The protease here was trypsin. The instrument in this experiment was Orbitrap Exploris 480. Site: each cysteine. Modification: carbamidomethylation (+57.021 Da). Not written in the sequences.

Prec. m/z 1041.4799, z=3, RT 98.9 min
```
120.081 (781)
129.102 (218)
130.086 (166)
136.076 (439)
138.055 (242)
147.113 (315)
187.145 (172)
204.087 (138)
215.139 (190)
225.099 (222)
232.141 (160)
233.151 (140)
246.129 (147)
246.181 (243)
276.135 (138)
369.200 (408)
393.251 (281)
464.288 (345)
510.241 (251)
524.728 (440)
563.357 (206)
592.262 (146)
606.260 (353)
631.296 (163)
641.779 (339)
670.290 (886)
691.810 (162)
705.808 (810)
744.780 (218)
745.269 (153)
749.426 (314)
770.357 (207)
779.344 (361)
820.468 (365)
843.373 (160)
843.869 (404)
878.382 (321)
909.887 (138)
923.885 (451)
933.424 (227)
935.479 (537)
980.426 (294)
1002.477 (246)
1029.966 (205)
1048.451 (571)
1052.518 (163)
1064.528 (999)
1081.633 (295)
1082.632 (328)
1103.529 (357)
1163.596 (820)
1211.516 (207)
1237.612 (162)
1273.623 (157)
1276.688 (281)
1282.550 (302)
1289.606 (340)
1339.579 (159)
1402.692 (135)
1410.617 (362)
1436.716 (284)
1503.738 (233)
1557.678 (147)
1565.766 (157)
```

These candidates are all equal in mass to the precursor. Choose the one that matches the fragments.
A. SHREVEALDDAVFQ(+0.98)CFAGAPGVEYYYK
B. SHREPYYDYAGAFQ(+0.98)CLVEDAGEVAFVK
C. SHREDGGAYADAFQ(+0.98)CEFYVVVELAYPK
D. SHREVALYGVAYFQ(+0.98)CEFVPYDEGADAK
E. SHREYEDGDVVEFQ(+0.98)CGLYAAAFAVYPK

It is B, SHREPYYDYAGAFQ(+0.98)CLVEDAGEVAFVK.

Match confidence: very strong
Fragment assignments: immonium F at 120.08, y1-H2O+ at 129.10, y1-NH3+ at 130.09, immonium Y at 136.08, y1+ at 147.11, b2+ at 225.10, y2+ at 246.18, GAF internal at 276.14, y3+ at 393.25, y4+ at 464.29, b4+ at 510.24, b8++ at 524.73, y5+ at 563.36, b9++ at 606.26, b10++ at 641.78, b11++ at 670.29, b12++ at 705.81, y7+ at 749.43, b6+ at 770.36, b13++ at 779.34, y8+ at 820.47, b14++ at 843.87, b15++ at 923.89, b7+ at 933.42, y9+ at 935.48, b16++ at 980.43, b17++ at 1029.97, b8+ at 1048.45, y10+ at 1064.53, y11+ at 1163.60, b9+ at 1211.52, y12+ at 1276.69, b10+ at 1282.55, b11+ at 1339.58, b12+ at 1410.62, y13+ at 1436.72, b13+ at 1557.68, y14+ at 1565.77